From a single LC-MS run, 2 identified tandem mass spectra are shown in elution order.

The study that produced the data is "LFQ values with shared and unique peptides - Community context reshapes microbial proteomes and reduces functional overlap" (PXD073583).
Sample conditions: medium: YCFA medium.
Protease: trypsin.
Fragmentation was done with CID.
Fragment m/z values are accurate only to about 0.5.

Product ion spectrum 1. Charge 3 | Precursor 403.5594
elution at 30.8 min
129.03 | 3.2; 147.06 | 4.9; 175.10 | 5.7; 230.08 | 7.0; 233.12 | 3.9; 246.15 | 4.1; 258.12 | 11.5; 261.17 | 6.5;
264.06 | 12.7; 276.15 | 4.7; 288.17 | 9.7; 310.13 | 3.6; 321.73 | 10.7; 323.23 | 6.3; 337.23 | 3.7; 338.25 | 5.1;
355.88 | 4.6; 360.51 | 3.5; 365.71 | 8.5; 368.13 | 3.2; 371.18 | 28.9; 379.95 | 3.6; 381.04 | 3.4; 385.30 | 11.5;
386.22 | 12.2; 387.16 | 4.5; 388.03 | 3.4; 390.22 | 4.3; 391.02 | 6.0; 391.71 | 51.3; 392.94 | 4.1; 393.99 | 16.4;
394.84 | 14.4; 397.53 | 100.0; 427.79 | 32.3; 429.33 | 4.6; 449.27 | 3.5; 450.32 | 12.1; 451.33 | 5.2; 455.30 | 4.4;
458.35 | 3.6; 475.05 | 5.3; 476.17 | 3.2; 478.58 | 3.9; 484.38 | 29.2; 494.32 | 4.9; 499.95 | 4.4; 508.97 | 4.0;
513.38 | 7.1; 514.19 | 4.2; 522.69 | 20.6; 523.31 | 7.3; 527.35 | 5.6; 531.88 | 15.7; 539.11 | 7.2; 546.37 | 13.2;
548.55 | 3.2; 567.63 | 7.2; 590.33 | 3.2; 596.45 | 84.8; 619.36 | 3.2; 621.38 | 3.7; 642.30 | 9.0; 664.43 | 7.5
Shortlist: {"QLILVDHNEK": "99%"}
Theoretical neutral mass: 1207.6561 Da | Intensity explained: 43% | Residues whose order the peaks leave open: Q1-L2
What each peak is:
129.03 | 3.2 <none>; 147.06 | 4.9 <y1>; 175.10 | 5.7 <none>; 230.08 | 7.0 <none>; 233.12 | 3.9 <none>; 246.15 | 4.1 <none>; 258.12 | 11.5 <y2-H2O>; 261.17 | 6.5 <none>;
264.06 | 12.7 <y4++>; 276.15 | 4.7 <y2>; 288.17 | 9.7 <none>; 310.13 | 3.6 <none>; 321.73 | 10.7 <y5++>; 323.23 | 6.3 <none>; 337.23 | 3.7 <none>; 338.25 | 5.1 <none>;
355.88 | 4.6 <none>; 360.51 | 3.5 <none>; 365.71 | 8.5 <none>; 368.13 | 3.2 <none>; 371.18 | 28.9 <y6++>; 379.95 | 3.6 <none>; 381.04 | 3.4 <none>; 385.30 | 11.5 <none>;
386.22 | 12.2 <none>; 387.16 | 4.5 <none>; 388.03 | 3.4 <none>; 390.22 | 4.3 <y3>; 391.02 | 6.0 <none>; 391.71 | 51.3 <none>; 392.94 | 4.1 <none>; 393.99 | 16.4 <none>;
394.84 | 14.4 <none>; 397.53 | 100.0 <precursor-H2O+++>; 427.79 | 32.3 <y7++>; 429.33 | 4.6 <none>; 449.27 | 3.5 <none>; 450.32 | 12.1 <b4-H2O>; 451.33 | 5.2 <none>; 455.30 | 4.4 <none>;
458.35 | 3.6 <none>; 475.05 | 5.3 <none>; 476.17 | 3.2 <none>; 478.58 | 3.9 <none>; 484.38 | 29.2 <y8++>; 494.32 | 4.9 <none>; 499.95 | 4.4 <none>; 508.97 | 4.0 <none>;
513.38 | 7.1 <none>; 514.19 | 4.2 <none>; 522.69 | 20.6 <b9-H2O++>; 523.31 | 7.3 <none>; 527.35 | 5.6 <y4>; 531.88 | 15.7 <b9++ or y9-H2O++>; 539.11 | 7.2 <none>; 546.37 | 13.2 <none>;
548.55 | 3.2 <none>; 567.63 | 7.2 <none>; 590.33 | 3.2 <none>; 596.45 | 84.8 <none>; 619.36 | 3.2 <none>; 621.38 | 3.7 <none>; 642.30 | 9.0 <y5>; 664.43 | 7.5 <none>

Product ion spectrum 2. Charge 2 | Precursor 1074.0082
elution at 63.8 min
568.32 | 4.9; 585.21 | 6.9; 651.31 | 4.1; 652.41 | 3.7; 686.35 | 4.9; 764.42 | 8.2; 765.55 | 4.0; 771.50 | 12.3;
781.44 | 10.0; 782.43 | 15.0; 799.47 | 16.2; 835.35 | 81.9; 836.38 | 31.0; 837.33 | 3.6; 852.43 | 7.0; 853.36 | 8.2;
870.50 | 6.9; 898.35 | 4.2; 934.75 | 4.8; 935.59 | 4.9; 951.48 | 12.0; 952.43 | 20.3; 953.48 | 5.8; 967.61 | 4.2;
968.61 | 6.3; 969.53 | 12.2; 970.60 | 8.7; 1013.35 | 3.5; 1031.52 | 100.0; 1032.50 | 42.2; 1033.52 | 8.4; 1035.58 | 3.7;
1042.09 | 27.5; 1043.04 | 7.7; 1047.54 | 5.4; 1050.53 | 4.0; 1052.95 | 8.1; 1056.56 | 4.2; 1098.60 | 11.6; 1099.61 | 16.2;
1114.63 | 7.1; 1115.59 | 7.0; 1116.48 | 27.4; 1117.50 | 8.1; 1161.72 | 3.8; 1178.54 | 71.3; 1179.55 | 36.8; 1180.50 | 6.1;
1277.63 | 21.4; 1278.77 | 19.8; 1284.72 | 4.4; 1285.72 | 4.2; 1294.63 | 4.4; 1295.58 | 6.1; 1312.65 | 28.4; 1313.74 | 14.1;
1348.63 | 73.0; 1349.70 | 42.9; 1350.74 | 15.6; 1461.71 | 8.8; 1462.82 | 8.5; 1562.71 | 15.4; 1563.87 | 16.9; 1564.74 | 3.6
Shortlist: {"ANNADVTIAVM[Oxidation]PVPM[Oxidation]EEASR": "90%"}
Theoretical neutral mass: 2146.0035 Da | Intensity explained: 82% | Residues whose order the peaks leave open: A1-V6, P12-V13, P14-R20
What each peak is:
568.32 | 4.9 <b6-NH3>; 585.21 | 6.9 <b6>; 651.31 | 4.1 <none>; 652.41 | 3.7 <none>; 686.35 | 4.9 <b7>; 764.42 | 8.2 <none>; 765.55 | 4.0 <none>; 771.50 | 12.3 <a8>;
781.44 | 10.0 <b8-H2O>; 782.43 | 15.0 <none>; 799.47 | 16.2 <b8>; 835.35 | 81.9 <y7>; 836.38 | 31.0 <y7 isotope>; 837.33 | 3.6 <none>; 852.43 | 7.0 <b9-H2O>; 853.36 | 8.2 <b9-NH3>;
870.50 | 6.9 <b9>; 898.35 | 4.2 <none>; 934.75 | 4.8 <none>; 935.59 | 4.9 <none>; 951.48 | 12.0 <b10-H2O>; 952.43 | 20.3 <b10-NH3>; 953.48 | 5.8 <b10-NH3 isotope>; 967.61 | 4.2 <none>;
968.61 | 6.3 <none>; 969.53 | 12.2 <b10>; 970.60 | 8.7 <b10 isotope>; 1013.35 | 3.5 <none>; 1031.52 | 100.0 <y9>; 1032.50 | 42.2 <y9 isotope>; 1033.52 | 8.4 <none>; 1035.58 | 3.7 <none>;
1042.09 | 27.5 <none>; 1043.04 | 7.7 <none>; 1047.54 | 5.4 <none>; 1050.53 | 4.0 <none>; 1052.95 | 8.1 <none>; 1056.56 | 4.2 <none>; 1098.60 | 11.6 <b11-H2O>; 1099.61 | 16.2 <b11-NH3>;
1114.63 | 7.1 <none>; 1115.59 | 7.0 <none>; 1116.48 | 27.4 <b11>; 1117.50 | 8.1 <b11 isotope>; 1161.72 | 3.8 <none>; 1178.54 | 71.3 <y10>; 1179.55 | 36.8 <y10 isotope>; 1180.50 | 6.1 <none>;
1277.63 | 21.4 <y11>; 1278.77 | 19.8 <y11 isotope>; 1284.72 | 4.4 <a13>; 1285.72 | 4.2 <none>; 1294.63 | 4.4 <b13-H2O>; 1295.58 | 6.1 <b13-NH3>; 1312.65 | 28.4 <b13>; 1313.74 | 14.1 <b13 isotope>;
1348.63 | 73.0 <y12>; 1349.70 | 42.9 <y12 isotope>; 1350.74 | 15.6 <none>; 1461.71 | 8.8 <y13>; 1462.82 | 8.5 <y13 isotope>; 1562.71 | 15.4 <y14>; 1563.87 | 16.9 <y14 isotope>; 1564.74 | 3.6 <none>